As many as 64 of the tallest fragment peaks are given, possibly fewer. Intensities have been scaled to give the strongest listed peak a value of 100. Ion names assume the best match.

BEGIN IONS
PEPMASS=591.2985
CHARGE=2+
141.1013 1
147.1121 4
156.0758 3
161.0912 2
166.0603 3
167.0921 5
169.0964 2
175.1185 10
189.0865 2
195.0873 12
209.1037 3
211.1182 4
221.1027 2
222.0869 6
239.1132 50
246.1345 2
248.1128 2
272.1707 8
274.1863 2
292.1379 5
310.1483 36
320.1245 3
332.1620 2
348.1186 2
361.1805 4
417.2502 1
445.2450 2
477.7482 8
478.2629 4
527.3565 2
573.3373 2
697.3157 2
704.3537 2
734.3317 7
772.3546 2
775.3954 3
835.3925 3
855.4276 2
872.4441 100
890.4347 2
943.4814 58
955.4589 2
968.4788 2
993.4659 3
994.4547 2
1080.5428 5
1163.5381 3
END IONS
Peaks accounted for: 141.1013 -> internal AP-CO, 169.0964 -> internal AP, 175.1185 -> y1, 209.1037 -> internal HA, 211.1182 -> a2, 221.1027 -> b2-H2O, 239.1132 -> b2, 292.1379 -> b3-H2O, 310.1483 -> b3, 361.1805 -> y3, 704.3537 -> y6, 775.3954 -> y7, 855.4276 -> y8-NH3, 872.4441 -> y8, 943.4814 -> y9, 1080.5428 -> y10
Suggested sequence: THAPATLEADR
Confidence: firm
Modifications: none | Calculated monoisotopic mass: 1180.5836 Da | Mass error: -1.0 ppm | Backbone bonds with an ion: 7 of 10 | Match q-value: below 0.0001 | Measured neutral mass: 1180.582 Da

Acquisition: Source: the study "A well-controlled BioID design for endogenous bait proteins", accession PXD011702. The sample was prepared from Homo sapiens. The study develops a BioID proximity-labelling design for endogenous p53 in which a T2A-BirA* module is knocked into the TP53 locus and a base editor converts T2A cleavage into a p53-BirA* fusion, giving isogenic control and bait populations. Endogenous-design samples are compared with forced overexpression of p53-BirA* and parental controls by label-free quantification after doxorubicin treatment, in biological triplicate. Experimental condition: strain: HCT116; material: cells; treatment: doxorubicin and biotin; dose: doxorubicin 1 µM; biotin 50 µM; time: 24 h; medium: McCoy's 5A with dialyzed FBS; extract: streptavidin enrichment of biotinylated proteins. Enzyme used for proteolysis: trypsin. These spectra were measured on Q Exactive. Note that fragments of known charge are reported as if singly charged.